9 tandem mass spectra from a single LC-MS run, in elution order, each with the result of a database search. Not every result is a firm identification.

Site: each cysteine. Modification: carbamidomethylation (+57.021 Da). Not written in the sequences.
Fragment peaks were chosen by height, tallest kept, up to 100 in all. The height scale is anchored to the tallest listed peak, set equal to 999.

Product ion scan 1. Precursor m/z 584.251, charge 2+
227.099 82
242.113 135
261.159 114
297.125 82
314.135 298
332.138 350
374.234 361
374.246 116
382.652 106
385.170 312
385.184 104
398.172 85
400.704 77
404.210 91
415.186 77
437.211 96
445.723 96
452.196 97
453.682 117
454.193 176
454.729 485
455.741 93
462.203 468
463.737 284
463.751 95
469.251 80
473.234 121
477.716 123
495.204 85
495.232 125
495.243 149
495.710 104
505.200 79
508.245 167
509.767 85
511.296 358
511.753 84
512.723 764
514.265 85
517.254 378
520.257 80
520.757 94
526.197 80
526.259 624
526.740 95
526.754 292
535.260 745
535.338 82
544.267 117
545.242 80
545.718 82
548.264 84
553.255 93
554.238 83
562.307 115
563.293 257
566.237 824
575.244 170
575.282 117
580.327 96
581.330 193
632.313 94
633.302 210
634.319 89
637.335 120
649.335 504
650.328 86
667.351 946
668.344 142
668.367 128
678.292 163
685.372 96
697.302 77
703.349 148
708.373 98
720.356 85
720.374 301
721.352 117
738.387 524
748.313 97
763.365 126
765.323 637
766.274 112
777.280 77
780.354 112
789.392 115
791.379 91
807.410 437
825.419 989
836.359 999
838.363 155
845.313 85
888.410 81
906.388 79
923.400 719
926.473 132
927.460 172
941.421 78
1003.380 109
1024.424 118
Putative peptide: [Acetyl]-TTSASS[Phospho]HLNK, high
Intensity explained: 43%; Cleavages seen: 7 of 9; Order not fixed by the main ion series: L8-K10
Annotation: y7 = 836.359; y8-H3PO4 = 825.419; y6-H3PO4 = 667.351; y9²⁺ = 512.723; precursor-H3PO4²⁺ = 535.260; y8 = 923.400; y6 = 765.323; y7-H3PO4 = 738.387; y8²⁺ = 462.203; y3 = 374.234; y4 = 511.296; b4-H2O = 385.170; b3-H2O = 314.135; y9-H3PO4²⁺ = 463.737; precursor-H2O²⁺ = 575.244; y5 = 678.292; y8-NH3²⁺ = 453.682; b9-H2O = 1003.380; b2-H2O = 227.099

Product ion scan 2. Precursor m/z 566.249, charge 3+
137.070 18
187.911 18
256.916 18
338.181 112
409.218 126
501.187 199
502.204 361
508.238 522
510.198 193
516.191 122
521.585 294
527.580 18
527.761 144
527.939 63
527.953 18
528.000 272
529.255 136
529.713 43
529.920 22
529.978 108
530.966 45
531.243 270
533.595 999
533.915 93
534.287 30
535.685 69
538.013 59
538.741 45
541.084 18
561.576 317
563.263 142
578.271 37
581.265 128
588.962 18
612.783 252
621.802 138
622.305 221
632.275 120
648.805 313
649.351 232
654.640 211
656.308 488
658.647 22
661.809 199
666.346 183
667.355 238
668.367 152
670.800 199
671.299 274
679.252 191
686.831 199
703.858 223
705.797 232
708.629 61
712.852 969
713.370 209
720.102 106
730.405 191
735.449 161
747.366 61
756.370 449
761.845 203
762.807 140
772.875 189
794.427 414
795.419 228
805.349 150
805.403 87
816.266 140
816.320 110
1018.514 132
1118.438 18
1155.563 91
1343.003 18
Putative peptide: SSLS[Phospho]SHSHQSQIYR, fairly high
Intensity explained: 36%; Cleavages seen: 9 of 13; Order not fixed by the main ion series: L3-S4, S7-H8, Q11-I12, Y13-R14
Annotation: precursor-H3PO4³⁺ = 533.595; y12-H3PO4²⁺ = 712.852; y11-H3PO4²⁺ = 656.308; y13-H3PO4²⁺ = 756.370; y6 = 794.427; y12²⁺ = 761.845; b6 = 679.252; y5 = 666.346; y13²⁺ = 805.349; y10²⁺ = 621.802; y8 = 1018.514; b6-H3PO4 = 581.265; b9²⁺ = 516.191; y2 = 338.181; y9 = 1155.563; b10 = 1118.438

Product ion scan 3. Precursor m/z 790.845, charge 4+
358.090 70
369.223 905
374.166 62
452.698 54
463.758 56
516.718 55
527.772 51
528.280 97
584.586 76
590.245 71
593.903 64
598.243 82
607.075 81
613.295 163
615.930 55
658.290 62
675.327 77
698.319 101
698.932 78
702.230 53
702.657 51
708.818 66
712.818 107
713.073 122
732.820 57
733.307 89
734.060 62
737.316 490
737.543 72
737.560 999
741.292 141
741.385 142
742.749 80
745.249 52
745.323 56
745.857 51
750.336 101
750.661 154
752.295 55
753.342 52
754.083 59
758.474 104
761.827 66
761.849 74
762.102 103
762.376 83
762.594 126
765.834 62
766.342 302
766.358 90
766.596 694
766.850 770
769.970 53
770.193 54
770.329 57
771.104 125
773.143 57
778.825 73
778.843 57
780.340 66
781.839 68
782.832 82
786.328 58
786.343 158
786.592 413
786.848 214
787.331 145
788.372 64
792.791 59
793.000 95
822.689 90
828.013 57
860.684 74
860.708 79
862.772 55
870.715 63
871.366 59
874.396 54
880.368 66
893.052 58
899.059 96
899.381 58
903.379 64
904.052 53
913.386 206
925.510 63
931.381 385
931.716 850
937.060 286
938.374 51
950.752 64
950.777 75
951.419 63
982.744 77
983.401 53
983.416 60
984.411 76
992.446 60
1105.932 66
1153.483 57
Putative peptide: TLHTEDTDHQHTAS[Phospho]HGEEEALKEDPPR, fairly high / TLHTEDTDHQHT[Phospho]ASHGEEEALKEDPPR, very low
The peaks do not settle the modification site.
Intensity explained: 46%; Cleavages seen: 12 of 26; Order not fixed by the main ion series: T1-L2, E5-D8, H9-H11, A13-E18, A20-L21, P25-R27
Annotation for the first candidate: y25⁴⁺ iso1 = 737.560; y3 = 369.223; b24³⁺ iso1 = 931.716; y25⁴⁺ = 737.316; precursor-NH3⁴⁺ = 786.592; b24³⁺ = 931.381; y24³⁺ = 937.060; precursor-NH3⁴⁺ iso1 = 786.848; b8 = 913.386; y5 = 613.295; precursor-H2O⁴⁺ = 786.343; y6 = 741.385; precursor-H3PO4⁴⁺ = 766.358; y25³⁺ = 982.744; b12²⁺ = 708.818; b7-H2O = 780.340; y23³⁺ = 903.379; y14-H3PO4²⁺ = 788.372; y8 = 925.510; b11²⁺ = 658.290; y17-NH3²⁺ = 983.416; b23³⁺ = 893.052; b14-H3PO4²⁺ = 778.843; b9-H2O²⁺ = 516.718; y16³⁺ = 615.930; y9²⁺ = 527.772

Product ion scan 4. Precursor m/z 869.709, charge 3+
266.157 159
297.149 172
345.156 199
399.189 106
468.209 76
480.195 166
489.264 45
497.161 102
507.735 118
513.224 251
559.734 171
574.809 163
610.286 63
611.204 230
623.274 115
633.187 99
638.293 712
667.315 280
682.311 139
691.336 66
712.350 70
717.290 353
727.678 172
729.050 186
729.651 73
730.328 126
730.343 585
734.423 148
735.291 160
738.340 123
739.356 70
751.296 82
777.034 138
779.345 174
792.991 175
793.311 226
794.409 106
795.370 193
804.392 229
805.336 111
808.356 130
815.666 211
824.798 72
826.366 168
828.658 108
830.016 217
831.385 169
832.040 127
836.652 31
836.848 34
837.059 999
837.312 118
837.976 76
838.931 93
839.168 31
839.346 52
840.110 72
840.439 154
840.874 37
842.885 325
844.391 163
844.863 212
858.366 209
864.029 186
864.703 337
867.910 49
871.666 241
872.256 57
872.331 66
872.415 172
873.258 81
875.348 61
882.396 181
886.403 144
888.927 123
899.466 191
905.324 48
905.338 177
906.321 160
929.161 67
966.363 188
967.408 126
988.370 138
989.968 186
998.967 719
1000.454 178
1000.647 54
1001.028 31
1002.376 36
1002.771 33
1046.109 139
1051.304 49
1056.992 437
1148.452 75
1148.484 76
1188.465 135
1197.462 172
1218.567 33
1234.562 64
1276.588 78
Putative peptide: DTLS[Phospho]NPQSPQPSPY[Phospho]NSPKPQHK, low / DT[Phospho]LSNPQSPQPSPY[Phospho]NSPKPQHK, very low
The peaks do not settle the modification site.
Annotation for the first candidate: precursor-H3PO4³⁺ = 837.059; y17²⁺ = 998.967; y10²⁺ = 638.293; y12²⁺ = 730.343; y14²⁺ = 842.885; b5-H3PO4 = 513.224; b5 = 611.204; precursor-NH3³⁺ = 864.029; y17-H2O²⁺ = 989.968; b8-H2O = 905.338; b8-NH3 = 906.321; y2-H2O = 266.157; y6 = 734.423; y15²⁺ = 886.403; b7-H3PO4 = 738.340; b4-H3PO4 = 399.189; b4 = 497.161; b10 = 1148.452; b12-H3PO4 = 1234.562; b6-H3PO4 = 610.286; b9-H2O = 1002.376

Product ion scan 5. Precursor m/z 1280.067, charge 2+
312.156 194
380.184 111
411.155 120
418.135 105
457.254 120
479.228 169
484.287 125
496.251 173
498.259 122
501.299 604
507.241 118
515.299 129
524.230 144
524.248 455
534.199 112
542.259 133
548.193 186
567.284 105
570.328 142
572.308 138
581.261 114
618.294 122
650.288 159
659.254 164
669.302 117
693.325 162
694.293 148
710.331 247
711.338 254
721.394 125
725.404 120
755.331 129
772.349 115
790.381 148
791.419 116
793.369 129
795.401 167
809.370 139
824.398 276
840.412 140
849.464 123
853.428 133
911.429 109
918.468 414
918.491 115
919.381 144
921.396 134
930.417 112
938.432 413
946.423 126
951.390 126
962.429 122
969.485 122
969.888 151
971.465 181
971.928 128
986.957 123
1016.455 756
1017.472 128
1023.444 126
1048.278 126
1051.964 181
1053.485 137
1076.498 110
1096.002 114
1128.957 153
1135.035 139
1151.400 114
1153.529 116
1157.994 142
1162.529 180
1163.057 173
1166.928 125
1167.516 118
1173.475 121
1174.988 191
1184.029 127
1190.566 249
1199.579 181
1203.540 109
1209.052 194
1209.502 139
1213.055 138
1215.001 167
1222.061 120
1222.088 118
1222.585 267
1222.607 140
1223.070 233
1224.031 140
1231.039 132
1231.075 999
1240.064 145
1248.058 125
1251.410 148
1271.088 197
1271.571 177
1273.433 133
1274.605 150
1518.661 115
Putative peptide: HGTDLWIDNM[Oxidation]SSAVPNHS[Phospho]PEKK, fairly high
Intensity explained: 31%; Cleavages seen: 7 of 21; Order not fixed by the main ion series: H1-D4, I7-D8, N9-V14, P15-H17, P19-K22
Annotation: precursor-H3PO4²⁺ = 1231.075; y8 = 1016.455; y4 = 501.299; b5 = 524.248; y8-H3PO4 = 918.468; b8 = 938.432; b6 = 710.331; precursor-H2O²⁺ = 1271.088; y21-H3PO4²⁺ = 1162.529; precursor-NH3²⁺ = 1271.571; a5 = 496.251; y5-H2O = 650.288; y5-H3PO4 = 570.328; b17²⁺ = 946.423; b4 = 411.155; b14²⁺ = 772.349

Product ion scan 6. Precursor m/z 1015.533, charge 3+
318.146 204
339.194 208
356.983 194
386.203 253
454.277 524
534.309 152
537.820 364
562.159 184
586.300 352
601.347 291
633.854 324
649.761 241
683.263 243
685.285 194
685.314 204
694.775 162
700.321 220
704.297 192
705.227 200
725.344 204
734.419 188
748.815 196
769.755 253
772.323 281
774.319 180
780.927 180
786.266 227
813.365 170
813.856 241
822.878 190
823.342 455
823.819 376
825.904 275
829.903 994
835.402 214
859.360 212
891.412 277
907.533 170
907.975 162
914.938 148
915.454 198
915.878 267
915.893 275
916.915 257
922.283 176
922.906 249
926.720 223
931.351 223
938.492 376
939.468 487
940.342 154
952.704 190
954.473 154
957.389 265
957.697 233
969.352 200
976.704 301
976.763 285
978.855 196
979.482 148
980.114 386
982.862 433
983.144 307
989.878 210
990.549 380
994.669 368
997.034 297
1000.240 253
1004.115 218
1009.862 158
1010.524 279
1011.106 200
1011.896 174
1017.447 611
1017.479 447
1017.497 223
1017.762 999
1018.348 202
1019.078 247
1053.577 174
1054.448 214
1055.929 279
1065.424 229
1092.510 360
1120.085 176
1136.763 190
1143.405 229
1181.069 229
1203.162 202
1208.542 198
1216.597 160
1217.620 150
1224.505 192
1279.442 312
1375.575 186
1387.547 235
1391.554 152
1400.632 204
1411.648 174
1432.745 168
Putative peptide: AATAARPPAPPPAPQPPSPTPS[Phospho]PPRPTLAR, low / AATAARPPAPPPAPQPPS[Phospho]PTPSPPRPTLAR, very low
The peaks do not settle the modification site.
Annotation for the first candidate: y8²⁺ = 454.277; precursor-H3PO4³⁺ = 982.862; y17²⁺ = 938.492; y10²⁺ = 586.300; b14²⁺ = 633.854; b5 = 386.203; y24-H3PO4²⁺ = 1203.162; y8 = 907.533; precursor-NH3³⁺ = 1009.862

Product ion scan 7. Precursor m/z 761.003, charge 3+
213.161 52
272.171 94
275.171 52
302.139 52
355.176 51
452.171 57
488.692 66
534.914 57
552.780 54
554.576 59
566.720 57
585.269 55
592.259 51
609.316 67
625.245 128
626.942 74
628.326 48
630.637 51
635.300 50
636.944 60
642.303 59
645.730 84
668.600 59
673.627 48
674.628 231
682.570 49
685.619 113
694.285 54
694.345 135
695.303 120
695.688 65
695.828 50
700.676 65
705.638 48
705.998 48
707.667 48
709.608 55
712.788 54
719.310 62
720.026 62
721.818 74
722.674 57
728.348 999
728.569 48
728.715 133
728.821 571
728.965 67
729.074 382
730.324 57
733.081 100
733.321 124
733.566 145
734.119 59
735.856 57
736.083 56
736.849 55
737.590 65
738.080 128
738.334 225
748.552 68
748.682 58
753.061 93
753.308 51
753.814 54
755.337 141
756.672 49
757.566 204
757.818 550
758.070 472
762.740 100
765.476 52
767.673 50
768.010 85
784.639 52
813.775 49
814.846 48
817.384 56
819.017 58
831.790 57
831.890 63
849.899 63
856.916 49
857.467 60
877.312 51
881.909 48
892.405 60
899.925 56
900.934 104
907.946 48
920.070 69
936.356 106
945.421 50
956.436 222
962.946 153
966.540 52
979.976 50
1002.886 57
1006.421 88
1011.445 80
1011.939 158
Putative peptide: KMPQLTASAIVS[Phospho]PHGDES[Phospho]PR, low / TMIISPERLDPFADGFY[Phospho]SAA, very low
Another sequence also explains some of the peaks.
Annotation for the first candidate: precursor-H3PO4³⁺ = 728.348; y18³⁺ = 674.628; b18-H3PO4²⁺ = 956.436; y18²⁺ iso1 = 1011.939; precursor-NH3³⁺ = 755.337; b13-NH3²⁺ = 694.345; y2 = 272.171; y18²⁺ = 1011.445; y16-H3PO4²⁺ = 849.899; b8 = 857.467; y5-H3PO4 = 585.269; y12²⁺ = 712.788; y7 = 877.312

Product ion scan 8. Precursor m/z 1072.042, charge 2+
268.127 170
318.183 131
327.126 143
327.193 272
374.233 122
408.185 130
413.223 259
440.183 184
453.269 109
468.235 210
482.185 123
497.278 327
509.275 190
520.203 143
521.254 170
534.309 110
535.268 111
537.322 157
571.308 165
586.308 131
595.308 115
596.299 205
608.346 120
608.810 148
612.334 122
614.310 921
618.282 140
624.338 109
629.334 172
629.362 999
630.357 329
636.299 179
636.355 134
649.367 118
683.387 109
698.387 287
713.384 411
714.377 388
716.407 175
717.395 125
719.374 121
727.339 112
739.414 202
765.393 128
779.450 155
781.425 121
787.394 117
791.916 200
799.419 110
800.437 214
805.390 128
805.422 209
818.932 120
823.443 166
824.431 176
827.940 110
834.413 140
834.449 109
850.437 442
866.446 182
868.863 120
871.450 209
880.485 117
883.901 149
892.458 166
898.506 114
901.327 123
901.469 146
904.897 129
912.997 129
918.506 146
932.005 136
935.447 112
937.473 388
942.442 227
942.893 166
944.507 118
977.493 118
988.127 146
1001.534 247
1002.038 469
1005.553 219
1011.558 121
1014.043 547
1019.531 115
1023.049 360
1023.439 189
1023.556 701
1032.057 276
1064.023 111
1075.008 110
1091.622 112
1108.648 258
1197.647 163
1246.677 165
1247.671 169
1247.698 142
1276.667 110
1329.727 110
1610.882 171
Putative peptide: SPTLSQVHSPLVTS[Phospho]PSANLK, fairly high
Intensity explained: 35%; Cleavages seen: 8 of 19; Order not fixed by the main ion series: S1-Q6, P10-V12, T13-S14, P15-A17, L19-K20
Annotation: y6 = 629.362; b6 = 614.310; precursor-H3PO4²⁺ iso1 = 1023.556; b8 = 850.437; b7 = 713.384; b9 = 937.473; precursor-H3PO4²⁺ = 1023.049; y7-H3PO4 = 698.387; y11-H3PO4 = 1108.648; b18²⁺ = 942.442; b6-H2O = 596.299; y14-H3PO4²⁺ = 716.407; b3-H2O = 268.127; b12 iso1 = 1247.671; b12 = 1246.677; y14²⁺ = 765.393; y3 = 374.233; y6-NH3 = 612.334; y17-H3PO4²⁺ = 880.485; y11-NH3²⁺ = 595.308; y19-H2O²⁺ = 1019.531; y9-H3PO4 = 898.506; y8-H3PO4 = 799.419; b13-H2O = 1329.727

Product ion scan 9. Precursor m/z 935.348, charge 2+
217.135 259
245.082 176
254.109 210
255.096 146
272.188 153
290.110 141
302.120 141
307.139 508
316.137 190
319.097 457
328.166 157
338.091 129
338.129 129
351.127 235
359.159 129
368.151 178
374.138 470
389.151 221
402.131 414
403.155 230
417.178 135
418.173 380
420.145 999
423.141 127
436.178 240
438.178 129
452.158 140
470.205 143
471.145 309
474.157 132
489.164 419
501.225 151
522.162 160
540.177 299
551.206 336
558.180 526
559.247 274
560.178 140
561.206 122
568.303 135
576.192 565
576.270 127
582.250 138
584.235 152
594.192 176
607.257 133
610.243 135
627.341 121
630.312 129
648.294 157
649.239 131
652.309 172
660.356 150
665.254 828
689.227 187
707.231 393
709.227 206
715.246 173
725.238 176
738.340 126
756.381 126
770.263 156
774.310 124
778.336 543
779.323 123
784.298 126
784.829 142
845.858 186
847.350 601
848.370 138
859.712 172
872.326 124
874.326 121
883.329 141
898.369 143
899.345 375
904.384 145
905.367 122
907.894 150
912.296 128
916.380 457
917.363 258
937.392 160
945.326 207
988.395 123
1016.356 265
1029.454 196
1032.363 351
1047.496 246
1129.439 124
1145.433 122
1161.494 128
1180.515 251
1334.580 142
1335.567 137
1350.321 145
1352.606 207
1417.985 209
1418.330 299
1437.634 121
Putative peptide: [Acetyl]-M[Oxidation]ETSSMLSS[Phospho]LNDECK, fairly high
Intensity explained: 38%; Cleavages seen: 11 of 14; Order not fixed by the main ion series: M1-E2, C14-K15
Annotation: b3 = 420.145; y5 = 665.254; y7-H3PO4 = 847.350; b5-H2O = 576.192; y6 = 778.336; y2 = 307.139; b2 = 319.097; b4-H2O = 489.164; b3-H2O = 402.131; b6-H2O = 707.231; y3-H2O = 418.173; y8 = 1032.363; y4 = 551.206; y9-H3PO4 = 1047.496; y3 = 436.178; y7 = 945.326; y12-H3PO4 = 1352.606; b5 = 594.192; b6 = 725.238; b2-CH4SO = 255.096; y2-NH3 = 290.110; y9 = 1145.433

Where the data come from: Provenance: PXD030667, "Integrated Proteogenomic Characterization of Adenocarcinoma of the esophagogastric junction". Species sampled: Homo sapiens. The proteins were cleaved with trypsin. The peptides were measured on autoflex.